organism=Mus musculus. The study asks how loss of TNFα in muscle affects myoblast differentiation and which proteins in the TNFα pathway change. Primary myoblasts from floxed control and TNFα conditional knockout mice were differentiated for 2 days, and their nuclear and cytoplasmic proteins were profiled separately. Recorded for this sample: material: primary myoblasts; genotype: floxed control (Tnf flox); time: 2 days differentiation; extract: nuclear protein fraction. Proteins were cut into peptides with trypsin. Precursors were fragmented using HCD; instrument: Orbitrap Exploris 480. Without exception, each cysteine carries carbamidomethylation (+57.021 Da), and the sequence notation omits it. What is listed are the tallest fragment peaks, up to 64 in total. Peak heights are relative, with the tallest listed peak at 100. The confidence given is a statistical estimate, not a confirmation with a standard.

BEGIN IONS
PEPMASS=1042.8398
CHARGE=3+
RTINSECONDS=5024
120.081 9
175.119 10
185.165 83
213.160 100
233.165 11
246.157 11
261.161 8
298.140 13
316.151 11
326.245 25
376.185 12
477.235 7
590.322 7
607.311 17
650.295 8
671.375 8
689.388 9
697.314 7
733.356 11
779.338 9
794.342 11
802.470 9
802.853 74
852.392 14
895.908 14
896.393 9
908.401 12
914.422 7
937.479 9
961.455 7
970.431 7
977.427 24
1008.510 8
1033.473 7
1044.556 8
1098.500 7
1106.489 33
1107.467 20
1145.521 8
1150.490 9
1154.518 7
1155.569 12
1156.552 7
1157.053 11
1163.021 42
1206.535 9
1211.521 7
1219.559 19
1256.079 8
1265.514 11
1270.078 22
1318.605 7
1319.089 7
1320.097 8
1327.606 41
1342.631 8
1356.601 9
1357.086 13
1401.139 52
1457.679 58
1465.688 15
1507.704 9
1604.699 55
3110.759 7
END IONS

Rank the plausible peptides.
IVLFDTLLEEYSVPNKDNQEESGMEAR
Est. probability: 0.99
Could also be: none

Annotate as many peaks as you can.
175.12  y1+
246.16  y2+
650.30  y6+
779.34  y7+
1150.49  y10+
1265.51  y11+
697.31  y12++
1604.70  y14+
802.85  y14++
852.39  y15++
895.91  y16++
977.43  y17++
1106.49  y19++
1163.02  y20++
1219.56  y21++
1270.08  y22++
1327.61  y23++
1401.14  y24++
1457.68  y25++
213.16  b2+
326.25  b3+
689.39  b6+
802.47  b7+
794.34  y14-NH3++
1154.52  y20-NH3++
1318.61  y23-H2O++
1319.09  y23-NH3++
671.38  b6-H2O+
185.17  a2+
233.17  internal LF-CO
261.16  internal LF
376.19  internal LFD
477.24  internal LFDT
120.08  Imm-F

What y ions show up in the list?
y1, y2, y6, y7, y10, y11, y12, y14, y15, y16, y17, y19, y20, y21, y22, y23, y24 and y25.

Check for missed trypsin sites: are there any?
Yes, 1: after K16.

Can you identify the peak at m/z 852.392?
The ion y15++ accounts for m/z 852.392: the last 15 residues (VPNKDNQEESGMEAR), charge 2+.